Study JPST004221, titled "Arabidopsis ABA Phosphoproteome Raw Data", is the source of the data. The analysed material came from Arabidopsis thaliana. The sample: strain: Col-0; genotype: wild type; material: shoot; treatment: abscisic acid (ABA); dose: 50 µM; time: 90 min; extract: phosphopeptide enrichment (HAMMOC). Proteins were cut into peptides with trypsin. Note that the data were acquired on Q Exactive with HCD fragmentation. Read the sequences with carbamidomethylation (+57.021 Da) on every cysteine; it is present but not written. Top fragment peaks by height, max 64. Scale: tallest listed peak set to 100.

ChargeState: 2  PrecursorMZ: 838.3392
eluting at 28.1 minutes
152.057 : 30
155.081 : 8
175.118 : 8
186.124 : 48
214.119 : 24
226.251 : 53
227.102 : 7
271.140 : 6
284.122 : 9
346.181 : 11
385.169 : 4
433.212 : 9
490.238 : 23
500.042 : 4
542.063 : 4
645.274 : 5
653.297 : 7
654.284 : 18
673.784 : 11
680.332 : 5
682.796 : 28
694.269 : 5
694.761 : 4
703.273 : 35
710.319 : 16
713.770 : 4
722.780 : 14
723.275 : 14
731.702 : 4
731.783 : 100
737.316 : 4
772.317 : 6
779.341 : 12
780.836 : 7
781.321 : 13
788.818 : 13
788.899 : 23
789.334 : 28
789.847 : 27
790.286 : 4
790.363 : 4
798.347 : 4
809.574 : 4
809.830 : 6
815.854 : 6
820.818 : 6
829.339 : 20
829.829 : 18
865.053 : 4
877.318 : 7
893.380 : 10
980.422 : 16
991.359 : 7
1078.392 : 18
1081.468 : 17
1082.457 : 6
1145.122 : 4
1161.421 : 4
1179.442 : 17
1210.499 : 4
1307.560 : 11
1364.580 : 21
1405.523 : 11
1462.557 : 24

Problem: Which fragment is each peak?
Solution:
155.081 → int(GP)
175.118 → y(1)
186.124 → a(2)
214.119 → b(2)
227.102 → int(PE)
271.140 → b(3)
284.122 → int(GPE)
346.181 → y(3)
385.169 → int(GPET)
433.212 → y(4)
490.238 → y(5)
653.297 → y(6)
654.284 → y(13)-H3PO4++
682.796 → y(14)-H3PO4++
694.269 → y(13)-H2O++
694.761 → y(13)-NH3++
703.273 → y(13)++
710.319 → y(7)
722.780 → y(14)-H2O++
723.275 → y(14)-NH3++
731.783 → y(14)++
772.317 → y(15)-H2O++
779.341 → y(8)-H3PO4
781.321 → y(15)++
829.339 → precursor-H2O++
829.829 → precursor-NH3++
877.318 → y(8)
893.380 → y(9)-H3PO4
980.422 → y(10)-H3PO4
991.359 → y(9)
1078.392 → y(10)
1081.468 → y(11)-H3PO4
1161.421 → y(11)-H2O
1179.442 → y(11)
1210.499 → y(12)-H3PO4
1307.560 → y(13)-H3PO4
1364.580 → y(14)-H3PO4
1405.523 → y(13)
1462.557 → y(14)

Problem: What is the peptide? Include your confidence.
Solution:
1. NVGPETSNS(+79.97)GYGSGNR 0.99

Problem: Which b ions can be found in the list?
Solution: b2 and b3.

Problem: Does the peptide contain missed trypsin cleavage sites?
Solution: Count: 0.